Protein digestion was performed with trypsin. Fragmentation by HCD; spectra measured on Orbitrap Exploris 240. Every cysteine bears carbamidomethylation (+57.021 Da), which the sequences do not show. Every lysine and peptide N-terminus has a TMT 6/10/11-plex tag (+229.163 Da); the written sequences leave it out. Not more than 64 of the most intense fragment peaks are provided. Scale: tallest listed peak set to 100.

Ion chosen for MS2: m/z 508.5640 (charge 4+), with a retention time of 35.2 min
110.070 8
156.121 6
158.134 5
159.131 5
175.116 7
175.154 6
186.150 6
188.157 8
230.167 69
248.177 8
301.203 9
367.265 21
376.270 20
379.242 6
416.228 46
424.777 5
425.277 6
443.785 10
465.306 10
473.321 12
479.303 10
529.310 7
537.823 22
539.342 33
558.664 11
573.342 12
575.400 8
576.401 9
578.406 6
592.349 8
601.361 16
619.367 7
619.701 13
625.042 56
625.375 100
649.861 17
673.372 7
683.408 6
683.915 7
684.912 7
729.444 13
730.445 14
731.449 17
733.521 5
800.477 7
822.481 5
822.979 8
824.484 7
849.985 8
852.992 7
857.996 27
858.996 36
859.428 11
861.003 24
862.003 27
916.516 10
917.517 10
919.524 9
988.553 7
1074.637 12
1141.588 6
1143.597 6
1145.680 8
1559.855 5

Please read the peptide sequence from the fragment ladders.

Precursor (4+) at m/z 508.5640: neutral mass 2030.227 Da.

y ladder from the C-terminus, baseline water + proton = 19.018:
y1 376.270: +357.252 = K(+229.16)
y2 733.521: +357.251 = K(+229.16)
y? 1074.637: +341.116 = a gap (residues unknown)
y? 1145.680: +71.043 = A
Last y ion to whole peptide (MH+): 885.55 = a gap (residues unknown)

Starting from a proton (1.007), the b series reads from the N-terminus:
b1 301.203: +300.196 = A with the terminal +229.16
b2 416.228: +115.025 = D
b3 529.310: +113.082 = L/I

Between the cleavages of b 529.310 and y 1145.680, by the precursor mass: 357.25 = K(+229.16)

Result: ADLKA[341.116 Da]KK, incomplete where a mass is shown. L is written for L/I.

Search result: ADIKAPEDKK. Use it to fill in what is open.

- PED: calculated 341.122, observed 341.116
Its calculated mass is 2030.255 Da, and the precursor gives 2030.227.

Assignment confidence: very high, 99%
Fragment ions: 376.27 is y1 | 733.52 is y2 | 367.27 is y2^2 | 424.78 is y3^2 | 1074.64 is y5 | 537.82 is y5^2 | 1145.68 is y6 | 573.34 is y6^2 | 539.34 is y8^3 | 301.20 is b1 | 416.23 is b2 | 529.31 is b3 | 443.79 is b4^2 | 479.30 is b5^2 | 592.35 is b7^2 | 649.86 is b8^2 | 230.17 is tag ion